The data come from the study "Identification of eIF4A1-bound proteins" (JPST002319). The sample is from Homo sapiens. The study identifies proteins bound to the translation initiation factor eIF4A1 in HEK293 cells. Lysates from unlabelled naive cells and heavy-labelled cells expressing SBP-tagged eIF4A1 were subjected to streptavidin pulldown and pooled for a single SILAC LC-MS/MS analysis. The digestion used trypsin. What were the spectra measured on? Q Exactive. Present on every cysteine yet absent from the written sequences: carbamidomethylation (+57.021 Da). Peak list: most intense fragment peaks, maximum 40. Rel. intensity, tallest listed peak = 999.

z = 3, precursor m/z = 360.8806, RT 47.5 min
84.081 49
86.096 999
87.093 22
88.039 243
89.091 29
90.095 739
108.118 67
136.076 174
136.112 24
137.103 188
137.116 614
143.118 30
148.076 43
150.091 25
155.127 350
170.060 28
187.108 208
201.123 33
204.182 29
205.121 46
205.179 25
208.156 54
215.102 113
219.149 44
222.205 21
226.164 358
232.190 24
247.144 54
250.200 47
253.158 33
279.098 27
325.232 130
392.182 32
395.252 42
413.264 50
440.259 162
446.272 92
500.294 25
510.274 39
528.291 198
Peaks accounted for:
m/z 155.127: y1 +K(+8.01)
m/z 226.164: y2 +A
m/z 325.232: y3 +V
m/z 440.259: y4 +D
m/z 250.200: b2 +K(+8.01)L
m/z 413.264: b3 +Y
m/z 528.291: b4 +D
m/z 137.116: y1-H2O
m/z 232.190: b2-H2O
m/z 395.252: b3-H2O
m/z 222.205: a2
m/z 500.294: a4
m/z 187.108: internal DV-CO
m/z 215.102: internal DV
m/z 279.098: internal YD
m/z 392.182: internal LYD
m/z 86.096: imm. L/I
m/z 88.039: imm. D
m/z 136.076: imm. Y
Candidate: K(+8.01)LYDIDVAK(+8.01)
Assignment confidence: very strong
Modifications: a heavy SILAC label on K1 and a heavy SILAC label on K9
Calculated monoisotopic mass: 1079.6198 Da
Mass error: +0.2 ppm
Share of listed intensity explained: 69%
Cleavages seen: 7 of 8
Protein: Large ribosomal subunit protein uL23 (RPL23A, P62750)
Protein positions: 115-123
Organism: Homo sapiens